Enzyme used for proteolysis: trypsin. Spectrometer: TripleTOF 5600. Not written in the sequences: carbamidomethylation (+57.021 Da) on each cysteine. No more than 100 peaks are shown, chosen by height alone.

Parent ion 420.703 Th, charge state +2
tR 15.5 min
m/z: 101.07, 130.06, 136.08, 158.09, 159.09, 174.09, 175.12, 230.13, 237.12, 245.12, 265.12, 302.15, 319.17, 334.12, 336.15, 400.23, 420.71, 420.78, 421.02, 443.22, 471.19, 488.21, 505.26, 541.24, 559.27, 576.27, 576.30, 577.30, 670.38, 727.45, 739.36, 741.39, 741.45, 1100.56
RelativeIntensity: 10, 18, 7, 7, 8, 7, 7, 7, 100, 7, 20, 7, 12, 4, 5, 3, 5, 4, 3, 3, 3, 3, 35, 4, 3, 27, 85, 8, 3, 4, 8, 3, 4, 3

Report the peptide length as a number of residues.
Residue count: 7.

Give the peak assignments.
175.12 y1 +R, 319.17 y3 +GS, 505.26 y4 +W, 576.30 y5 +A, 739.36 y6 +Y, 265.12 b2 +TY, 245.12 y2-NH3, 302.15 y3-NH3, 559.27 y5-NH3, 237.12 a2, 136.08 Y immonium, 159.09 W immonium, 577.30 y5 isotope

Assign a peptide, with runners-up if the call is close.
- TYAWGSR (very high, 99%)